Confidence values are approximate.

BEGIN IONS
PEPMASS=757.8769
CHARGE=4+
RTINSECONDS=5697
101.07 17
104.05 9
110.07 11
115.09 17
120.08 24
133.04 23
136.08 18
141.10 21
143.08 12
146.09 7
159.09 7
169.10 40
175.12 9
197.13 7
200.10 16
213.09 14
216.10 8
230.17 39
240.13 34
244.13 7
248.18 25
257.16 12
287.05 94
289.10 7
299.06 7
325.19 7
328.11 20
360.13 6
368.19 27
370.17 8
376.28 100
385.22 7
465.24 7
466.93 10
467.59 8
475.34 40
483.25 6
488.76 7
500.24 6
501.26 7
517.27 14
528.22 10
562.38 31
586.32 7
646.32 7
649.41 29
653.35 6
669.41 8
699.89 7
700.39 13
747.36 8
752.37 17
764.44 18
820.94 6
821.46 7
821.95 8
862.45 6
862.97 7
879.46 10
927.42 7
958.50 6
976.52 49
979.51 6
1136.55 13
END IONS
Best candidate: AATGSLYTMSSQLTLPAAQC(+57.02)PDDSSVK(+229.16)
Match confidence: 0.90
Other possibilities: none in contention
Precursor mass error: +1.7 ppm | Explained intensity: 67% | Bonds covered: 12 of 26 | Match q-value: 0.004 | Precursor neutral mass: 3027.478 Da | Order not fixed by the main ion series: G4-L6, Y7-L15, P16-Q19
Ion assignments: 376.28 -> y1 +K(+229.16); 475.34 -> y2 +V; 562.38 -> y3 +S; 649.41 -> y4 +S; 764.44 -> y5 +D; 879.46 -> y6 +D; 976.52 -> y7 +P; 488.76 -> y7^2+; 1136.55 -> y8 +C(+57.02); 752.37 -> y12^2+; 143.08 -> b2 +AA; 244.13 -> b3 +T; 501.26 -> b6 +GSL; 958.50 -> y7-H2O; 370.17 -> b5-H2O; 483.25 -> b6-H2O; 646.32 -> b7-H2O; 747.36 -> b8-H2O; 115.09 -> a2; 141.10 -> internal-PA-CO; 169.10 -> internal-PA; 200.10 -> internal-AQ; 213.09 -> internal-PD; 216.10 -> internal-SQ; 240.13 -> internal-PAA; 289.10 -> internal-QC(+57.02); 328.11 -> internal-PDD; 360.13 -> internal-AQC(+57.02); 368.19 -> internal-PAAQ; 528.22 -> internal-PAAQC(+57.02); 101.07 -> immonium Q; 104.05 -> immonium M; 133.04 -> immonium C(cam); 136.08 -> immonium Y; 230.17 -> cleaved tag

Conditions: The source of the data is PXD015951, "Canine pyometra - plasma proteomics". Species: Canis lupus familiaris. The sample: material: blood plasma. Protein digestion was performed with trypsin. Which instrument? Q Exactive Plus.